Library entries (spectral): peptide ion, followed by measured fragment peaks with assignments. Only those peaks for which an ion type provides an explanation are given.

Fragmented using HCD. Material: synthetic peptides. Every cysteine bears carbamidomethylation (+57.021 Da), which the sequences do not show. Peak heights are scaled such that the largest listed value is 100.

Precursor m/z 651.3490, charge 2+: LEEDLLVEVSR
102.0543	14	immonium E
175.1186	42	y_1
201.1229	14	DL-CO internal
213.1591	10	LV internal
215.1384	96	a_2
227.1744	11	LL internal
229.1184	23	DL internal
243.1328	72	b_2
245.0759	12	ED internal
245.1240	15	y_2-NH3
262.1499	19	y_2
342.2017	20	DLL internal
344.1916	10	y_3-NH3
356.1087	20	EED-H2O internal
358.1565	20	EDL internal
361.2180	34	y_3
374.1188	13	EED internal
469.1905	13	b_4-H2O
471.2445	12	EDLL internal
487.2008	20	b_4
490.2615	53	y_4
589.3281	92	y_5
702.4106	88	y_6
815.4949	65	y_7
930.5250	46	y_8
1041.5533	19	y_9-H2O
1059.5649	100	y_9
1188.5983	28	y_10
Confidence in the match: 99%

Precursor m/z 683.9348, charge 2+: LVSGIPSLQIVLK
147.1125	2	y_1
185.1641	19	a_2
213.1589	13	b_2
244.1278	1	VSG internal
258.1437	8	SGI internal
260.1967	1	y_2
300.1900	3	b_3
329.2175	3	a_4
339.2014	6	b_4-H2O
357.2115	13	b_4
442.3006	18	a_5
449.2900	12	y_8++
452.2847	3	b_5-H2O
470.2951	14	b_5
472.3464	1	y_4
539.3161	3	PSLQI internal
600.4058	1	y_5
638.3830	5	PSLQIV internal
674.9276	1	p-H2O++
800.5223	2	y_7
897.5732	100	y_8
1010.6666	2	y_9
1067.6855	5	y_10
1154.7111	25	y_11
Confidence in the match: 99%

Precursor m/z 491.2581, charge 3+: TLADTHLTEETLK
110.0710	20	immonium H
129.1019	15	y_1-H2O
130.0859	14	y_1-NH3
147.1123	18	y_1
187.1434	100	a_2
211.1183	3	TH-CO internal
215.1378	11	b_2
223.1545	3	HL-CO internal
231.0968	3	TE internal
239.1130	10	TH internal
251.1491	8	HL internal
260.1955	9	y_2
352.1967	4	THL internal
360.1361	3	TEE internal
361.2424	6	y_3
425.1756	11	ADTH internal
485.7625	14	y_8++
536.2879	6	y_9++
556.2613	3	b_10++
593.7994	3	y_10++
619.3254	3	y_5
620.3121	3	y_11-H2O++
629.3179	8	y_11++
720.3757	19	y_6
833.4580	21	y_7
970.5139	4	y_8
Confidence in the match: 99%

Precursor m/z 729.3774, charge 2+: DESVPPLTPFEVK
129.1019	5	y_1-H2O
130.0860	4	y_1-NH3
147.1122	8	y_1
183.1484	5	PL-CO internal
211.1432	5	PL internal
217.0810	22	a_2
227.0655	3	b_2-H2O
245.0758	41	b_2
245.1264	4	PF internal
246.1799	9	y_2
308.1954	6	PPL internal
312.1908	5	PLT internal
314.0969	100	b_3-H2O
332.1075	22	b_3
374.1692	15	PFE internal
409.2428	16	PPLT internal
413.1648	6	b_4-H2O
465.7670	10	y_8++
473.2388	8	PFEV internal
475.2173	3	TPFE internal
514.2928	20	y_9++
619.3427	36	y_5
653.3661	4	PPLTPF internal
685.3503	3	PLTPFE internal
720.3901	13	y_6
833.4723	7	y_7
930.5272	21	y_8
1009.5668	6	y_9-H2O
1027.5785	59	y_9
Confidence in the match: 99%

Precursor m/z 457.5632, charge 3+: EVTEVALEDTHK
143.1174	10	VA-CO internal
171.1121	15	VA internal
201.1226	77	a_2
203.1018	47	TE-CO internal
211.1069	27	b_2-H2O
213.0865	12	TE-H2O internal
229.1173	16	b_2
231.0966	100	TE internal
284.1687	11	y_2
312.1537	33	b_3-H2O
330.1645	28	b_3
371.6886	25	y_6++
381.5259	22	y_10+++
385.2172	18	y_3
401.2010	16	TEVA internal
407.2068	48	y_7++
441.1954	11	b_4-H2O
500.2445	37	y_4
512.2586	50	y_9-H2O++
521.2621	24	y_9++
571.7858	56	y_10++
611.2785	18	y_5-H2O
629.2869	78	y_5
742.3702	70	y_6
813.4070	78	y_7
912.4753	44	y_8
Confidence in the match: 99%